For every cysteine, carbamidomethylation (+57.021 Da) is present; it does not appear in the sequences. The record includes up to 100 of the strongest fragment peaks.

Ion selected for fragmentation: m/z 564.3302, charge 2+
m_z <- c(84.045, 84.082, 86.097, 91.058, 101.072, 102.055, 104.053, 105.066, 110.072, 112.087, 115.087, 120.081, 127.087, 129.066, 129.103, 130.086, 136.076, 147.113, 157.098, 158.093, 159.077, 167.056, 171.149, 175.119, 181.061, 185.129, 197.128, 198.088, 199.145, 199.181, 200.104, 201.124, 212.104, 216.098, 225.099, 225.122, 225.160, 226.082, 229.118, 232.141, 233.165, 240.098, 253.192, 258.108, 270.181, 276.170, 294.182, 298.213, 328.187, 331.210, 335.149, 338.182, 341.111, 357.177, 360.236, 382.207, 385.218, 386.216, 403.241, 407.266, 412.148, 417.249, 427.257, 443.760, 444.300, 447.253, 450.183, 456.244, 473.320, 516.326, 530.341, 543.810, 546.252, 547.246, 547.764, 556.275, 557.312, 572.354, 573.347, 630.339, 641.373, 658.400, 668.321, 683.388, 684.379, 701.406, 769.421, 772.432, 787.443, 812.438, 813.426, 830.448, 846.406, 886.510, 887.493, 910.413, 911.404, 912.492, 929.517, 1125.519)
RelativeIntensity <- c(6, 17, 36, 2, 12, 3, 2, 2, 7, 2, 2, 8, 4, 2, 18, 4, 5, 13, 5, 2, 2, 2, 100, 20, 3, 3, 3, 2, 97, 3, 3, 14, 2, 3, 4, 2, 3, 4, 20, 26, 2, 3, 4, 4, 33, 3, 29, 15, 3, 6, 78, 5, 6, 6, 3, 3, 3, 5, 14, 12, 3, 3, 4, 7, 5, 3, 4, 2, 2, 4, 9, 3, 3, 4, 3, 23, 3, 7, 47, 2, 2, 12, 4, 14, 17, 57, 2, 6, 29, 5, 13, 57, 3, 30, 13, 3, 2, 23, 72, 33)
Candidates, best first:
1) VVVEQGIK[Carbamyl]GR (90%)
Calculated monoisotopic mass: 1126.6459 Da
Precursor mass error: -0.0 ppm
Bond coverage: 8 of 9
Measured neutral mass: 1126.646 Da
Order not shown by the fragments: none
Ions assigned:
84.045	imm(E-H2O)
86.097	imm(L/I)
101.072	imm(Q)
102.055	imm(E)
112.087	imm(R-NH3)
158.093	y1-NH3
171.149	a2
175.119	y1
199.145	b2
201.124	int. VE-CO
229.118	int. VE
232.141	y2
240.098	int. EQ-H2O
258.108	int. EQ
298.213	b3
328.187	int. VVE
357.177	int. VEQ
386.216	y3-NH3
403.241	y3
427.257	b4
456.244	int. VVEQ
516.326	y4
573.347	y5
684.379	y6-NH3
701.406	y6
812.438	y7-H2O
813.426	y7-NH3
830.448	y7
912.492	y8-NH3
929.517	y8

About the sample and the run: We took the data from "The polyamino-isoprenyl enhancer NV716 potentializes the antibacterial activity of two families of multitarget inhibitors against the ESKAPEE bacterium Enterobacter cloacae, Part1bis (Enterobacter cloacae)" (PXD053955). The sample comes from Enterobacter cloacae. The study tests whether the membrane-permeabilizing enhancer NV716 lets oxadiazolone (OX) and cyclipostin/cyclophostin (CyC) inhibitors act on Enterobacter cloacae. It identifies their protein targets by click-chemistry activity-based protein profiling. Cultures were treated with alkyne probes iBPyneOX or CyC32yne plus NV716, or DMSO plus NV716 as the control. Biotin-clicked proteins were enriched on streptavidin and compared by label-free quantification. Recorded for this sample: strain: ATCC 23355; material: cell lysate; extract: streptavidin enrichment of click-labelled proteins. Cleaved with trypsin. Mass spectrometer used: Q Exactive Plus. Note that fragments of known charge are reported as if singly charged.